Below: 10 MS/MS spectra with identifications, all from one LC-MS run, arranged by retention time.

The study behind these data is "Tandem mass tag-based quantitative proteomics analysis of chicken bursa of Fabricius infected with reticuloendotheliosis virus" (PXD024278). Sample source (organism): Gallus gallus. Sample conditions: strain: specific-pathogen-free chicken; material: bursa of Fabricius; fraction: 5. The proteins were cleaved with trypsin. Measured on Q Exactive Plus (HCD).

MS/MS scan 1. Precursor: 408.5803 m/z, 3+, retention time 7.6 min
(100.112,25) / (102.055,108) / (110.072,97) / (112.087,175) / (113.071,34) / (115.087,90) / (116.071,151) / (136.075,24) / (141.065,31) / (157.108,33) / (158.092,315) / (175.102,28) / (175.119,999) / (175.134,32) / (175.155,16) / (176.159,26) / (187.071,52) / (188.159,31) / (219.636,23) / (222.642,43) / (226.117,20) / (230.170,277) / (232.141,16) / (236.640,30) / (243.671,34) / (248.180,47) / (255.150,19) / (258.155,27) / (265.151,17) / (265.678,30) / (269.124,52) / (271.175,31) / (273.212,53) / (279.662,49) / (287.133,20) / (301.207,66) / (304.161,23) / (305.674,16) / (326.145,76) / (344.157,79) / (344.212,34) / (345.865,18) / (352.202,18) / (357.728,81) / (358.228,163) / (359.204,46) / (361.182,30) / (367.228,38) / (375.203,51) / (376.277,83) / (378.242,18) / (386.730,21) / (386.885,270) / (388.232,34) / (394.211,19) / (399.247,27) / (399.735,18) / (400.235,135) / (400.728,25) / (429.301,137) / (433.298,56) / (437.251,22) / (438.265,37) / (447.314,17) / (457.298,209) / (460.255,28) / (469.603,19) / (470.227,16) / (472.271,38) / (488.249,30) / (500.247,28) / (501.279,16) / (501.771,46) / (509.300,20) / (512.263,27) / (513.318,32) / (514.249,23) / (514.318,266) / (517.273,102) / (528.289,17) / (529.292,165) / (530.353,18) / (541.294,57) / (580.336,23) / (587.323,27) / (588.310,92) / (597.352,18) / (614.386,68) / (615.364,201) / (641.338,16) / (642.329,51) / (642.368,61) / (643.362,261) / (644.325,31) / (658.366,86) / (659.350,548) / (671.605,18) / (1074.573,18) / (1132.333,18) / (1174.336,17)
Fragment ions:
m/z 376.277: y1
m/z 433.298: y2
m/z 530.353: y3
m/z 265.678: y3^2
m/z 367.228: b1
m/z 438.265: b2
m/z 219.636: b2^2
m/z 509.300: b3
m/z 580.336: b4
m/z 513.318: y3-NH3
m/z 110.072: Imm-H
m/z 230.170: tag ion
Best candidate: (+229.16)-HAAANPGK(+229.16), 90%
PTMs: a TMT 6/10/11-plex tag on the N-terminus and a TMT 6/10/11-plex tag on K8
Neutral mass: 1222.719 Da
Order not fixed by the main ion series: none

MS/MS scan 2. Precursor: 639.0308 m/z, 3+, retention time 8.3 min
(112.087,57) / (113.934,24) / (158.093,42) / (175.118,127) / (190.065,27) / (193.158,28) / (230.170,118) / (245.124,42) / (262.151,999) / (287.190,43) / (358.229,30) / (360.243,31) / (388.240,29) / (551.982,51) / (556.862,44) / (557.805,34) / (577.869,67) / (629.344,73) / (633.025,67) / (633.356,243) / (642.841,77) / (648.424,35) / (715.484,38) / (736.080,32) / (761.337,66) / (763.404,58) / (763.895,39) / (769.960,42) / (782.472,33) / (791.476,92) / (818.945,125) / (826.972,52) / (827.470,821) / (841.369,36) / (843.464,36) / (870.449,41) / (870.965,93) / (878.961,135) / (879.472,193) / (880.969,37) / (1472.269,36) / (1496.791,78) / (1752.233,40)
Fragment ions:
m/z 175.118: y1
m/z 262.151: y2
m/z 761.337: y7
m/z 358.229: b1
m/z 715.484: b2
m/z 577.869: b6^2
m/z 769.960: b10^2
m/z 827.470: b11^2
m/z 158.093: y1-NH3
m/z 245.124: y2-NH3
m/z 818.945: b11-NH3^2
m/z 633.025: precursor-H2O^3
m/z 633.356: precursor-NH3^3
m/z 112.087: Imm-R-NH3
m/z 230.170: tag ion
Best candidate: (+229.16)-QK(+229.16)VPSRPASEDSR, 99%
PTMs: a TMT 6/10/11-plex tag on the N-terminus and a TMT 6/10/11-plex tag on K2
Neutral mass: 1914.071 Da
Order not fixed by the main ion series: V3-R6, P7-E10

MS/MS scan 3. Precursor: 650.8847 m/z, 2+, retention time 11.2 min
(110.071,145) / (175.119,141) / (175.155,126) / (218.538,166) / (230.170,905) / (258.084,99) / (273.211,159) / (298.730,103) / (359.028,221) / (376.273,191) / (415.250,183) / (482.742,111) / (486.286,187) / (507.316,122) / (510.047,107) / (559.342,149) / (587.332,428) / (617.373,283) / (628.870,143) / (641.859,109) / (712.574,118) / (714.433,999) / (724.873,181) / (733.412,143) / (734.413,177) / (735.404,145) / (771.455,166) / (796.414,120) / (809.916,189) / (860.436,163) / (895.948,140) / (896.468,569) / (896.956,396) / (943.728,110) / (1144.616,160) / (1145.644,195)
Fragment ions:
m/z 376.273: y1
m/z 617.373: y4
m/z 714.433: y5
m/z 415.250: b2
m/z 486.286: b3
m/z 587.332: b4
m/z 273.211: a1
m/z 230.170: tag ion
Best candidate: (+229.16)-ANATPPSGK(+229.16), 98%
PTMs: a TMT 6/10/11-plex tag on the N-terminus and a TMT 6/10/11-plex tag on K9
Neutral mass: 1299.755 Da
Order not fixed by the main ion series: A1-N2, P6-G8

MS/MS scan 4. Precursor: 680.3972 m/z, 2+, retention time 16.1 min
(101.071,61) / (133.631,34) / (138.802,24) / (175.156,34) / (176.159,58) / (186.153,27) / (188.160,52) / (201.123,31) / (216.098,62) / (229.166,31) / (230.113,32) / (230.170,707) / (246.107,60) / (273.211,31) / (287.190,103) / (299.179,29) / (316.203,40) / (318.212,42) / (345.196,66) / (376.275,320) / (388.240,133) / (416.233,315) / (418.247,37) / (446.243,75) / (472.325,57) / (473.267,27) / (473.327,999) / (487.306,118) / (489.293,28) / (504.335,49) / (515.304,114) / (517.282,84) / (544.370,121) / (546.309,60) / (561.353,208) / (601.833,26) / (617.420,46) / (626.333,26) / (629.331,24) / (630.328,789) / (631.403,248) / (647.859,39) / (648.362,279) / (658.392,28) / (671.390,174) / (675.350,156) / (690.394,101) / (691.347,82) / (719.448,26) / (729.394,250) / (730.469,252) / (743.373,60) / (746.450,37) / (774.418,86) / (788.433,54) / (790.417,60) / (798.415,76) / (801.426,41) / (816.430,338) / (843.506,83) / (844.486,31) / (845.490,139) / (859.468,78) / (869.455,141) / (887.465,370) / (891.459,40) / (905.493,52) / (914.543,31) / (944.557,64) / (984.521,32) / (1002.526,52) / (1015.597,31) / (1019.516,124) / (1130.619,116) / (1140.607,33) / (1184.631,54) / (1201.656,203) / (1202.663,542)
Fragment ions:
m/z 376.275: y1
m/z 504.335: y2
m/z 617.420: y3
m/z 746.450: y4
m/z 843.506: y5
m/z 914.543: y6
m/z 1015.597: y7
m/z 345.196: b1
m/z 446.243: b2
m/z 517.282: b3
m/z 743.373: b5
m/z 984.521: b7
m/z 487.306: y2-NH3
m/z 418.247: a2
m/z 489.293: a3
m/z 671.390: precursor-H2O^2
m/z 101.071: Imm-Q
m/z 230.170: tag ion
Best candidate: (+229.16)-DTAPELQK(+229.16), 90%
PTMs: a TMT 6/10/11-plex tag on the N-terminus and a TMT 6/10/11-plex tag on K8
Neutral mass: 1358.780 Da
Order not fixed by the main ion series: none

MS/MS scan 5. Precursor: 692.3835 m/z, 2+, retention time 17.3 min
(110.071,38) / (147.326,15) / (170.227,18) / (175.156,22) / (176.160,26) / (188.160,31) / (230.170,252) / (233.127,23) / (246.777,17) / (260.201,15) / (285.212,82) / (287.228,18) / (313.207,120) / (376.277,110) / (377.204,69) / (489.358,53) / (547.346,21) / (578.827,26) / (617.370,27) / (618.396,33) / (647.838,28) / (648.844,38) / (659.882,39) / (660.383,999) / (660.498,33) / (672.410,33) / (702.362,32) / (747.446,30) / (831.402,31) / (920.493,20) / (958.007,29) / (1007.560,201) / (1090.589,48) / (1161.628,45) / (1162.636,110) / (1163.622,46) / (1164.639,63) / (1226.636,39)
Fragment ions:
m/z 376.277: y1
m/z 489.358: y2
m/z 618.396: y3
m/z 747.446: y4
m/z 1007.560: y6
m/z 377.204: b1
m/z 702.362: b4-CH4SO
m/z 831.402: b5-CH4SO
m/z 660.383: precursor-CH4SO^2
m/z 230.170: tag ion
Best candidate: (+229.16)-M(+15.99)PYEEIK(+229.16), 99%
PTMs: a TMT 6/10/11-plex tag on the N-terminus, oxidation on M1 and a TMT 6/10/11-plex tag on K7
Neutral mass: 1382.752 Da
Order not fixed by the main ion series: P2-Y3

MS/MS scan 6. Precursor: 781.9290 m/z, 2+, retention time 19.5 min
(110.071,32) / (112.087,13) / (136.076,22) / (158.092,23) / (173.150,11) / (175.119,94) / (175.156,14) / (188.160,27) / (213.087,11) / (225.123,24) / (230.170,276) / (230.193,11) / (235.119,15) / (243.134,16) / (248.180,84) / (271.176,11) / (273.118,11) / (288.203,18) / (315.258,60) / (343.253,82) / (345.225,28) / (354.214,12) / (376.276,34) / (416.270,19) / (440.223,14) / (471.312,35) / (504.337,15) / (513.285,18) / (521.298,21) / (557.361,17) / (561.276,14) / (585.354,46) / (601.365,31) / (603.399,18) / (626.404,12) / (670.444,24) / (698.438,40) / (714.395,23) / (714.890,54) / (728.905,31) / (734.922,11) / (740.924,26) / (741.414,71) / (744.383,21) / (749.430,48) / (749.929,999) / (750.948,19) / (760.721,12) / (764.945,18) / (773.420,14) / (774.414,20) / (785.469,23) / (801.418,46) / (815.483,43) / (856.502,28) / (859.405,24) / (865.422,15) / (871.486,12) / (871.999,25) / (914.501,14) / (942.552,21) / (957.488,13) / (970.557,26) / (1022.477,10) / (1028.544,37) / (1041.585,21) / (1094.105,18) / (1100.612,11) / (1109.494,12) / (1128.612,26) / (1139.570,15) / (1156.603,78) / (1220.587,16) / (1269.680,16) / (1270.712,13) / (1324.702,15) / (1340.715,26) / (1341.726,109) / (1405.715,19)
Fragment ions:
m/z 175.119: y1
m/z 288.203: y2
m/z 865.422: y8
m/z 343.253: b1
m/z 471.312: b2
m/z 585.354: b3
m/z 698.438: b4
m/z 785.469: b5
m/z 856.502: b6
m/z 970.557: b7
m/z 1041.585: b8
m/z 1128.612: b9
m/z 158.092: y1-NH3
m/z 271.176: y2-NH3
m/z 801.418: y8-CH4SO
m/z 914.501: y9-CH4SO
m/z 1028.544: y10-CH4SO
m/z 1156.603: y11-CH4SO
m/z 315.258: a1
m/z 557.361: a3
m/z 670.444: a4
m/z 942.552: a7
m/z 749.929: precursor-CH4SO^2
m/z 773.420: precursor-NH3^2
m/z 112.087: Imm-R-NH3
m/z 230.170: tag ion
Best candidate: (+229.16)-IQNISANASM(+15.99)LR, 99%
PTMs: a TMT 6/10/11-plex tag on the N-terminus and oxidation on M10
Neutral mass: 1561.843 Da
Order not fixed by the main ion series: none

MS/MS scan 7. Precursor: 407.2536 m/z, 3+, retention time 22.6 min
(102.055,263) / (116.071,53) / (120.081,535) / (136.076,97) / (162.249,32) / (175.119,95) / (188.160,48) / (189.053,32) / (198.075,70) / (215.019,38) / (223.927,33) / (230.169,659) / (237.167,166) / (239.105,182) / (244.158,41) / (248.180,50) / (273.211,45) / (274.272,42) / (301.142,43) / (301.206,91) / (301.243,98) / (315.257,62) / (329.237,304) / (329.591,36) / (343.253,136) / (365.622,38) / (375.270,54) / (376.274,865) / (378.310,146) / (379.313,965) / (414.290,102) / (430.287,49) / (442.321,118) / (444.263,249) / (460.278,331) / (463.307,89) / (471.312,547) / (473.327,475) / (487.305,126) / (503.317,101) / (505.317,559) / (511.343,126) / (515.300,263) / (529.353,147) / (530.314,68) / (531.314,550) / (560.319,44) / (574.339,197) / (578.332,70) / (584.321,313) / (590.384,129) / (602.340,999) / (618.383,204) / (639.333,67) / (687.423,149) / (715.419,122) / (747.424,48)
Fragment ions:
m/z 376.274: y1
m/z 473.327: y2
m/z 237.167: y2^2
m/z 460.278: y6^2
m/z 301.206: b1
m/z 414.290: b2
m/z 471.312: b3
m/z 618.383: b4
m/z 747.424: b5
m/z 273.211: a1
m/z 590.384: a4
m/z 102.055: Imm-E
m/z 120.081: Imm-F
m/z 230.169: tag ion
Best candidate: (+229.16)-ALGFEPK(+229.16), 98%
PTMs: a TMT 6/10/11-plex tag on the N-terminus and a TMT 6/10/11-plex tag on K7
Neutral mass: 1218.739 Da
Order not fixed by the main ion series: none

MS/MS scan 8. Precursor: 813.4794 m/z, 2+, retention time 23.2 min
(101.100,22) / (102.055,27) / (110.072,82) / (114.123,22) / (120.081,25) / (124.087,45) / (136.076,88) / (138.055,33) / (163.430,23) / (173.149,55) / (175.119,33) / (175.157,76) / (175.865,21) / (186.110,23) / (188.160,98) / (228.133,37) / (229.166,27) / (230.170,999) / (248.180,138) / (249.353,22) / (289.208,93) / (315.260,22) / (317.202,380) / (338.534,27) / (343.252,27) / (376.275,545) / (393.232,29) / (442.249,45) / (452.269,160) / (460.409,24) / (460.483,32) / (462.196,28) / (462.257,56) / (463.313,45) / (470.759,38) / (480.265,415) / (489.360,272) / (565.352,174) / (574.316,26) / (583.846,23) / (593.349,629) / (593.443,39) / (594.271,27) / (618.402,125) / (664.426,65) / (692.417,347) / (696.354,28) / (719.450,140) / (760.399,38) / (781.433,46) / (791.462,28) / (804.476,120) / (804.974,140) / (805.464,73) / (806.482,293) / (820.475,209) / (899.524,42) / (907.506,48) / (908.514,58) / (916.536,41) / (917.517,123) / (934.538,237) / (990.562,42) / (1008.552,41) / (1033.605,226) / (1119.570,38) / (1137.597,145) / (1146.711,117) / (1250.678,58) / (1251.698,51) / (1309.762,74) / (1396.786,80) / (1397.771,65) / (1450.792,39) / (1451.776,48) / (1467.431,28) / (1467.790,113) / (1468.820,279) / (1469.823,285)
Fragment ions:
m/z 376.275: y1
m/z 489.360: y2
m/z 618.402: y3
m/z 719.450: y4
m/z 806.482: y5
m/z 934.538: y6
m/z 1033.605: y7
m/z 1309.762: y9
m/z 317.202: b1
m/z 480.265: b2
m/z 593.349: b3
m/z 692.417: b4
m/z 820.475: b5
m/z 907.506: b6
m/z 1008.552: b7
m/z 1137.597: b8
m/z 1250.678: b9
m/z 916.536: y6-H2O
m/z 917.517: y6-NH3
m/z 462.257: b2-H2O
m/z 289.208: a1
m/z 452.269: a2
m/z 565.352: a3
m/z 664.426: a4
m/z 804.476: precursor-H2O^2
m/z 228.133: int VQ
m/z 102.055: Imm-E
m/z 136.076: Imm-Y
m/z 230.170: tag ion
m/z 804.974: precursor-H2O^2 M+1
Best candidate: (+229.16)-SYLVQSTELK(+229.16), 99%
PTMs: a TMT 6/10/11-plex tag on the N-terminus and a TMT 6/10/11-plex tag on K10
Neutral mass: 1624.944 Da
Order not fixed by the main ion series: none

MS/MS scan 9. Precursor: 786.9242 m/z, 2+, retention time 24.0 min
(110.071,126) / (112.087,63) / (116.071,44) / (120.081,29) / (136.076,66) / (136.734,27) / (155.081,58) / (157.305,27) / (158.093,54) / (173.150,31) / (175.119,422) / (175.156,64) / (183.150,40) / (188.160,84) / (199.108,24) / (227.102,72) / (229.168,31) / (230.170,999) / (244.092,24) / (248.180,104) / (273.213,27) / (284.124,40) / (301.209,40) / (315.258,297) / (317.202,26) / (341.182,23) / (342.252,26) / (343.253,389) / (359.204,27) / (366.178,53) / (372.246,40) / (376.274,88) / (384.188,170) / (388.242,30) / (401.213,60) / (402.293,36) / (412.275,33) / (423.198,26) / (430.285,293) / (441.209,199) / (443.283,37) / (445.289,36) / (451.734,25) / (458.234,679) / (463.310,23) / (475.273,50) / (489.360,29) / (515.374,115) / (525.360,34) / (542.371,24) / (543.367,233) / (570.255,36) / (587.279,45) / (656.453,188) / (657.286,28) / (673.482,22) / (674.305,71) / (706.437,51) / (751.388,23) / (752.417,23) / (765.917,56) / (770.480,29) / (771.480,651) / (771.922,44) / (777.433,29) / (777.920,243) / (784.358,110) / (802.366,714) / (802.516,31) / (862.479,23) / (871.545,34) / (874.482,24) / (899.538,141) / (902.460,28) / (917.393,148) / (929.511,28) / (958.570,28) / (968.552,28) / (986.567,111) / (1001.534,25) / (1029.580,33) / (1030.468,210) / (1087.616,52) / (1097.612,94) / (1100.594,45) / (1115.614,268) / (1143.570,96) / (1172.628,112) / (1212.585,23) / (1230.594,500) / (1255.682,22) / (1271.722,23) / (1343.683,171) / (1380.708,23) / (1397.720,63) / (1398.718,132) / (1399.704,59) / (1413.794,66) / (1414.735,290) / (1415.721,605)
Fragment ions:
m/z 175.119: y1
m/z 401.213: y3
m/z 458.234: y4
m/z 587.279: y5
m/z 674.305: y6
m/z 802.366: y7
m/z 917.393: y8
m/z 1030.468: y9
m/z 1143.570: y10
m/z 1230.594: y11
m/z 343.253: b1
m/z 430.285: b2
m/z 543.367: b3
m/z 656.453: b4
m/z 771.480: b5
m/z 899.538: b6
m/z 986.567: b7
m/z 1115.614: b8
m/z 1172.628: b9
m/z 1398.718: b11
m/z 158.093: y1-NH3
m/z 384.188: y3-NH3
m/z 441.209: y4-NH3
m/z 570.255: y5-NH3
m/z 657.286: y6-NH3
m/z 784.358: y7-H2O
m/z 1212.585: y11-H2O
m/z 412.275: b2-H2O
m/z 525.360: b3-H2O
m/z 968.552: b7-H2O
m/z 1380.708: b11-H2O
m/z 315.258: a1
m/z 402.293: a2
m/z 515.374: a3
m/z 871.545: a6
m/z 958.570: a7
m/z 1087.616: a8
m/z 777.920: precursor-H2O^2
m/z 155.081: int GP
m/z 199.108: int PE-CO
m/z 227.102: int PE
m/z 244.092: int DQ
m/z 284.124: int EGP
m/z 112.087: Imm-R-NH3
m/z 230.170: tag ion
Best candidate: (+229.16)-LSILDQSEGPER, 99%
PTMs: a TMT 6/10/11-plex tag on the N-terminus
Neutral mass: 1571.834 Da
Order not fixed by the main ion series: P10-E11

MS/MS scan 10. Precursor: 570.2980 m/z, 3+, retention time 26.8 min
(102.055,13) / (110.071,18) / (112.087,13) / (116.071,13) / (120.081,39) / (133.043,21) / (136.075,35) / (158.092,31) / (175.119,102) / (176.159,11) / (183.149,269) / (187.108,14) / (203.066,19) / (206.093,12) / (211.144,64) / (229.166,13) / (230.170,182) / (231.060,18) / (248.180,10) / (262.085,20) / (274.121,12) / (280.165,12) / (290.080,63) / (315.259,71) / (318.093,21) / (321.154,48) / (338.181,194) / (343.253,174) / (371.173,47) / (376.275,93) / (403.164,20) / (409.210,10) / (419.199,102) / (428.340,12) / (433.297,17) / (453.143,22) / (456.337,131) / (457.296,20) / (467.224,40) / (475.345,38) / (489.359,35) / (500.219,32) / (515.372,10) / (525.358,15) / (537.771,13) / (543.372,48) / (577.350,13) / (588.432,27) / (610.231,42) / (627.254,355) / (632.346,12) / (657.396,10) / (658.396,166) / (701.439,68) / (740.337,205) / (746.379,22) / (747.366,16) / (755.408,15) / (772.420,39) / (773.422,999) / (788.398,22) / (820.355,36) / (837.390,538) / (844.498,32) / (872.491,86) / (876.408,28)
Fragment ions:
m/z 175.119: y1
m/z 338.181: y2
m/z 467.224: y3
m/z 627.254: y4
m/z 740.337: y5
m/z 837.390: y6
m/z 419.199: y6^2
m/z 343.253: b1
m/z 456.337: b2
m/z 543.372: b3
m/z 658.396: b4
m/z 773.422: b5
m/z 872.491: b6
m/z 158.092: y1-NH3
m/z 321.154: y2-NH3
m/z 610.231: y4-NH3
m/z 525.358: b3-H2O
m/z 755.408: b5-H2O
m/z 315.259: a1
m/z 428.340: a2
m/z 515.372: a3
m/z 844.498: a6
m/z 183.149: int PI-CO
m/z 203.066: int SD
m/z 211.144: int PI
m/z 231.060: int DD
m/z 262.085: int C(+57.02)E-CO
m/z 274.121: int IC(+57.02)
m/z 290.080: int C(+57.02)E
m/z 318.093: int SDD
m/z 371.173: int PIC(+57.02)
m/z 403.164: int IC(+57.02)E
m/z 453.143: int C(+57.02)EY
m/z 500.219: int PIC(+57.02)E
m/z 102.055: Imm-E
m/z 112.087: Imm-R-NH3
m/z 133.043: Imm-C(cam)
m/z 136.075: Imm-Y
m/z 230.170: tag ion
Best candidate: (+229.16)-ILSDDVPIC(+57.02)EYR, 99%
PTMs: a TMT 6/10/11-plex tag on the N-terminus and carbamidomethylation on C9
Neutral mass: 1707.872 Da
Order not fixed by the main ion series: none